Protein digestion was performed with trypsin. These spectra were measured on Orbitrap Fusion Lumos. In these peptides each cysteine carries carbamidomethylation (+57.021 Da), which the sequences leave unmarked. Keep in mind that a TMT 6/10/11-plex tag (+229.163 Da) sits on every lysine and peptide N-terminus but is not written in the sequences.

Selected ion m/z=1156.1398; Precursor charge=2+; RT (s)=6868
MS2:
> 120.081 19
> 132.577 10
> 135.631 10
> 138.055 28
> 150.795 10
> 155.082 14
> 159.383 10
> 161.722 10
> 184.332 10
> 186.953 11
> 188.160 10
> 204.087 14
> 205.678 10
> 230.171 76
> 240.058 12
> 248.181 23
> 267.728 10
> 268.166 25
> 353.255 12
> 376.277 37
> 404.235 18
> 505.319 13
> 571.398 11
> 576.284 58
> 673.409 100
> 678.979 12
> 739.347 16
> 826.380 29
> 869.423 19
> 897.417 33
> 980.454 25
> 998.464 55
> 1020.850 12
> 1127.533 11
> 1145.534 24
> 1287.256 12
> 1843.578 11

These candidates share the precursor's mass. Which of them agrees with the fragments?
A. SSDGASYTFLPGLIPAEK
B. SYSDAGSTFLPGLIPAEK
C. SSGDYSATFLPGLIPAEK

C
Count of matched b and y ions: 8 for A, 6 for B and 10 for C.

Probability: 99%
Peak identities: y1 = 376.277; y2 = 505.319; y4 = 673.409; b2 = 404.235; b4 = 576.284; b5 = 739.347; b6 = 826.380; b7 = 897.417; b8 = 998.464; b9 = 1145.534; b8-H2O = 980.454; b9-H2O = 1127.533; a7 = 869.423; internal-PG = 155.082; internal-LPG = 268.166; immonium F = 120.081; whole tag = 230.171